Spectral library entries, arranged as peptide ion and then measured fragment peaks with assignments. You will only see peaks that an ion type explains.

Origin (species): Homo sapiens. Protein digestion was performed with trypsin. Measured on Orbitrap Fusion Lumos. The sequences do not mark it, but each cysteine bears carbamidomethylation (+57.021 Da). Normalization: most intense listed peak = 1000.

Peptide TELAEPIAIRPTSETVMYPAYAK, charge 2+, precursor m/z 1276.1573
<peaks>
169.097[75] "internal PA"
218.149[130] "y2"
231.097[175] "b2"
332.160[203] "internal TVM"
344.181[146] "b3"
381.213[262] "y3"
403.197[144] "internal PAYA"
415.217[97] "b4"
544.262[139] "b5"
549.303[1000] "y5"
712.363[221] "y6"
843.406[123] "y7"
854.959[71] "b16^2"
1004.531[161] "y18^2"
1267.652[87] "p-NH3^2"
1508.786[48] "b14"
1708.909[113] "b16"
1811.960[74] "a17"
1839.958[183] "b17"
</peaks>
Chance of being right: 99%